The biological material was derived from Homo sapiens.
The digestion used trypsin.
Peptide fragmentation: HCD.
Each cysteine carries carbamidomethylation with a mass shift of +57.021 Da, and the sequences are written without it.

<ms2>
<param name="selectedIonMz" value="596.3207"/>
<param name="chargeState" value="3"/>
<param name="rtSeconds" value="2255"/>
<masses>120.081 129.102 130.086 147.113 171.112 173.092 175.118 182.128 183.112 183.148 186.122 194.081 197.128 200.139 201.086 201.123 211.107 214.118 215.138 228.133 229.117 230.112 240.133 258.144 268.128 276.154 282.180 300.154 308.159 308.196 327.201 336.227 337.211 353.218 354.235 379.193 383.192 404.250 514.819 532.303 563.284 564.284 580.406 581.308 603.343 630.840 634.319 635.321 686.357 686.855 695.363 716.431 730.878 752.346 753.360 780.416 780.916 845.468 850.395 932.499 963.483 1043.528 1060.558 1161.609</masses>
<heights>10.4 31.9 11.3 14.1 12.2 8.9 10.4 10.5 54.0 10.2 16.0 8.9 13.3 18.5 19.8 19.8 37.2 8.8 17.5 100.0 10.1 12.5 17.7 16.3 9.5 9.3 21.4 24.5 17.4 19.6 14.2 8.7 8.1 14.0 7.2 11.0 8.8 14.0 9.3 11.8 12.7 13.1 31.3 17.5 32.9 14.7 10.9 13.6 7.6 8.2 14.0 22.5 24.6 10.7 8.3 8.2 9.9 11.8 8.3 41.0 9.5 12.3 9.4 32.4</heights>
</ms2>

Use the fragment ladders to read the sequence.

The neutral mass is 1785.940 Da for the 3+ precursor at m/z 596.3207.

Reading from the C-terminal end, the y series starts at water plus a proton (19.018):
y1 147.113: +128.095 = K
y2 276.154: +129.041 = maybe E
y3 404.250: +128.096 = K
y4 532.303: +128.053 = Q
y5 603.343: +71.040 = A
y6 716.431: +113.088 = L/I
y7 845.468: +129.037 = E
y8 932.499: +87.031 = S
y9 1060.558: +128.059 = Q
y10 1161.609: +101.051 = T
From: last y ion; to: whole peptide (MH+); difference: 625.34 = an unread stretch

b series | from N-terminus | start H+ (1.007):
b2 228.133: +227.126 = tentatively A + R, or L/I + N, or Q + V, order unknown
b3 327.201: +99.068 = V

Joining the ladders at b 327.201 and y 1161.609: 299.14 = tentatively L/I + W, order unknown

That gives <gap 227.126>V<gap 299.14>TQSELAQK<gap 129.041>K; these steps do not settle the rest. Mass does not tell L from I, so L stands for either.

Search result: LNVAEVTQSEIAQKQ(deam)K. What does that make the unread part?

227.126: LN, 227.127 by calculation
299.14: AEV, 299.148 by calculation
129.041: Q(deam), 129.043 by calculation
Calculated mass 1785.947 Da; observed 1785.940 Da.

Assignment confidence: 99%
Assigned peaks: 129.102 = y1-H2O+, 130.086 = y1-NH3+, 147.113 = y1+, 171.112 = internal VA, 173.092 = internal AE-CO, 183.112 = internal VT-H2O, 186.122 = internal NV-CO, 200.139 = a2+, 201.086 = internal AE, 201.123 = internal VT, 211.107 = b2-NH3+, 214.118 = internal NV, 228.133 = b2+, 229.117 = internal EV, 230.112 = internal TQ, 258.144 = y4-NH3++, 276.154 = y2+, 300.154 = internal VAE, 327.201 = b3+, 404.250 = y3+, 532.303 = y4+, 581.308 = y10++, 603.343 = y5+, 630.840 = y11++, 686.357 = y12-H2O++, 686.855 = y12-NH3++, 695.363 = y12++, 716.431 = y6+, 730.878 = y13++, 780.416 = y14++, 780.916 = y14++ 13C, 845.468 = y7+, 932.499 = y8+, 1043.528 = y9-NH3+, 1060.558 = y9+, 1161.609 = y10+